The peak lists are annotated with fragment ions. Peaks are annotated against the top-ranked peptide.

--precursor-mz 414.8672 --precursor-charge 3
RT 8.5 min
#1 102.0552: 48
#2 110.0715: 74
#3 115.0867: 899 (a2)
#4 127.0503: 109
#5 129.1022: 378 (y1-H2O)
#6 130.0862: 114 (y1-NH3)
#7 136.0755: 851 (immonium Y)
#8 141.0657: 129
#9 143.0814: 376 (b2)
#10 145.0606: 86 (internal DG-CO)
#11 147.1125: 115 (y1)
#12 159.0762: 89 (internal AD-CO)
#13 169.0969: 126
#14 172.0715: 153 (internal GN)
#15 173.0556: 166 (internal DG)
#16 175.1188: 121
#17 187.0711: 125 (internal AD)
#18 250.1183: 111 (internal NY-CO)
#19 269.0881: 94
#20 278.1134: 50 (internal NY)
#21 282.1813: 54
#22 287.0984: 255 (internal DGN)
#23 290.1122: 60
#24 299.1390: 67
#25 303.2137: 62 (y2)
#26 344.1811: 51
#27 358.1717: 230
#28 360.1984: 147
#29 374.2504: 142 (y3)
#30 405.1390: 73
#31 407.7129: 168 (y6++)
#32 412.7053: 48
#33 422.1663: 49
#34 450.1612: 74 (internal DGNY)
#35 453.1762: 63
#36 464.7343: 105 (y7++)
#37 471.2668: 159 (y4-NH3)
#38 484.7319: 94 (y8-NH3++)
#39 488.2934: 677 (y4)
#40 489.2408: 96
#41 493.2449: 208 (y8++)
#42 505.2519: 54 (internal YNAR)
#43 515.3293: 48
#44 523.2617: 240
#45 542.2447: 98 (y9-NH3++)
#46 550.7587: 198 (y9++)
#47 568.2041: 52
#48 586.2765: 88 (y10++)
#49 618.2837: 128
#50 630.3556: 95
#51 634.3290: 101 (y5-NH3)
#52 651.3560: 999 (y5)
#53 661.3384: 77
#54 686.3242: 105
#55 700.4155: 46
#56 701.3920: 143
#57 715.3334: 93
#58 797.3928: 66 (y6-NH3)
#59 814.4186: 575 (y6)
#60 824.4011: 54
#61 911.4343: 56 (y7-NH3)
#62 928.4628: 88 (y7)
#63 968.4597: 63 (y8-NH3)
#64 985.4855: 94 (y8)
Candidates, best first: {"AADGNYYNARK": 0.99}
Calculated monoisotopic mass: 1241.5789 Da
Precursor error: +0.7 ppm
Bonds covered: 10 of 10
Protein: D-glutamate cyclase, mitochondrial (DGLUCY, Q7Z3D6)
Taxon: Homo sapiens
Neutral mass: 1241.580 Da

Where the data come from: This sample is of Homo sapiens origin. Conditions of this sample: material: right atrium biopsy; clinical group: mitral valve regurgitation; fraction: 5. Proteins were subjected to digestion with trypsin. Measured on Q Exactive (HCD).